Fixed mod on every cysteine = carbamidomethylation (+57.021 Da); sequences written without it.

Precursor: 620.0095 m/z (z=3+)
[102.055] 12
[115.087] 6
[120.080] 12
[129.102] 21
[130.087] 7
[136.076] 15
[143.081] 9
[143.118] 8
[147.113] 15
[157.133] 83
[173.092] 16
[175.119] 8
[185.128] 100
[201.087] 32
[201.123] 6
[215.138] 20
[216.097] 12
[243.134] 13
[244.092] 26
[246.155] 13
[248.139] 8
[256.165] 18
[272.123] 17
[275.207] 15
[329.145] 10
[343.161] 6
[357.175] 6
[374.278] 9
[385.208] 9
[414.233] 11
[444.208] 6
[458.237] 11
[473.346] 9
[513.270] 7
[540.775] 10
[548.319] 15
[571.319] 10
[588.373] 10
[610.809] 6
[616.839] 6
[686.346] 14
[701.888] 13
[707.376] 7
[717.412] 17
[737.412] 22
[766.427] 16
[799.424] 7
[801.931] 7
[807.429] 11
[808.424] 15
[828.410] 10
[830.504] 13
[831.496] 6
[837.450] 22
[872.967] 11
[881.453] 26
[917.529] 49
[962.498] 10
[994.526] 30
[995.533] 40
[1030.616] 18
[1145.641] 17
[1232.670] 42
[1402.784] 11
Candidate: LAAEAGLSDLSLEDVVKK, 99%
PTMs: none
Monoisotopic mass: 1857.0095 Da
Bonds covered: 17 of 17
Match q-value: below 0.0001
Measured neutral mass: 1857.007 Da
Peak identities: 102.055 imm(E); 115.087 int. AA-CO; 129.102 y1-H2O; 130.087 y1-NH3; 143.081 int. AA; 147.113 y1; 157.133 a2; 173.092 int. AE-CO; 185.128 b2; 201.087 int. AE; 201.123 int. LS; 215.138 int. LE-CO; 243.134 int. LE; 256.165 b3; 272.123 int. AAE; 275.207 y2; 329.145 int. AEAG; 343.161 int. AAEA; 374.278 y3; 385.208 b4; 473.346 y4; 513.270 b6; 588.373 y5; 616.839 y11++; 701.888 y13++; 717.412 y6; 737.412 y14++; 801.931 y15++; 828.410 b9; 830.504 y7; 837.450 y16++; 872.967 y17++; 917.529 y8; 1030.616 y9; 1145.641 y10; 1232.670 y11; 1402.784 y13

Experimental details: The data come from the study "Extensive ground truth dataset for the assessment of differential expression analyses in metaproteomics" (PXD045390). Proteins were digested with trypsin. For these measurements the instrument was Orbitrap Exploris 480 and fragmentation was done by HCD.